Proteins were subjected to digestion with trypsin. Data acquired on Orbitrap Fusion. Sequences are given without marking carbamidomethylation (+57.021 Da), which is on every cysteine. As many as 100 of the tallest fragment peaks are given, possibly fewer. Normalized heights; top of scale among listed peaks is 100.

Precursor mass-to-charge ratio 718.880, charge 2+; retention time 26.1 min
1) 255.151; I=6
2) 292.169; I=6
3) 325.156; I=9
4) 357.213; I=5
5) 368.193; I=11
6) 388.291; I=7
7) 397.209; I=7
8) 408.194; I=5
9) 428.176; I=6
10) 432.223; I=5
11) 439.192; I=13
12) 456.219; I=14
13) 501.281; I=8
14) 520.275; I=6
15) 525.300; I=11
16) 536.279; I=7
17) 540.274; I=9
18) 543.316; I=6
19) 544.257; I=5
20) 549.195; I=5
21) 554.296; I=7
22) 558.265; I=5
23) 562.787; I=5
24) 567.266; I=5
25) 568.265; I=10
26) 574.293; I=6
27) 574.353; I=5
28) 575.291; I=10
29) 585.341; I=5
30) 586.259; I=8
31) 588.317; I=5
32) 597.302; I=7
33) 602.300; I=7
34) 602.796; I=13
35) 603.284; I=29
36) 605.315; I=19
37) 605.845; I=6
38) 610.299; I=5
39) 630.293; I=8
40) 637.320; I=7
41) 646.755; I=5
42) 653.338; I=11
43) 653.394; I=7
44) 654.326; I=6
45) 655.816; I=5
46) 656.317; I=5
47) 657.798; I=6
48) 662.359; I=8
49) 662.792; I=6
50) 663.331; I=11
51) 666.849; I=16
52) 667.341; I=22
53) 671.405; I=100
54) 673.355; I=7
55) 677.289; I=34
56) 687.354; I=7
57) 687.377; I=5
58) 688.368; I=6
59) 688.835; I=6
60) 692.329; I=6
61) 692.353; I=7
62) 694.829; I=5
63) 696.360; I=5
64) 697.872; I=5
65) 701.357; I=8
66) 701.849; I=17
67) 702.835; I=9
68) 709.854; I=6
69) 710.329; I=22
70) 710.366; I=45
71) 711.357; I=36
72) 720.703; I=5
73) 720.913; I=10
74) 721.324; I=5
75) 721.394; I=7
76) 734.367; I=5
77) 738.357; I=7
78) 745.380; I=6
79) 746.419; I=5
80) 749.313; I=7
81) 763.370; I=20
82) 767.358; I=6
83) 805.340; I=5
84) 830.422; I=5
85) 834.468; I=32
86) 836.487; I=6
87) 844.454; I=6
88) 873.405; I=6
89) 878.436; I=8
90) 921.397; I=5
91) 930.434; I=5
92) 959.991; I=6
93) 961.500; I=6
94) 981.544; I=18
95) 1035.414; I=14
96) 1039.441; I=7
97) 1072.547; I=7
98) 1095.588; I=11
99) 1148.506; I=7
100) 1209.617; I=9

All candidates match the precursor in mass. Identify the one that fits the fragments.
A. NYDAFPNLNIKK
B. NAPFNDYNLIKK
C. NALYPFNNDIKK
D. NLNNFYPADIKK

D = NLNNFYPADIKK. Matched b and y ions by option: 1 for A, 2 for B, 1 for C and 10 for D.

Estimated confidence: almost certain, 99%
Marked peaks: 357.213 (internal DIK), 388.291 (y(3)), 397.209 (internal PADI), 439.192 (b(4)-NH3), 456.219 (b(4)), 525.300 (internal PADIK), 574.353 (y(5)), 575.291 (a(5)), 586.259 (b(5)-NH3), 603.284 (b(5)), 605.315 (y(10)²⁺), 637.320 (b(11)-NH3²⁺), 653.338 (y(11)-NH3²⁺), 653.394 (y(6)-H2O), 671.405 (y(6)), 710.366 (precursor-NH3²⁺), 749.313 (b(6)-NH3), 834.468 (y(7)), 981.544 (y(8)), 1095.588 (y(9)), 1209.617 (y(10))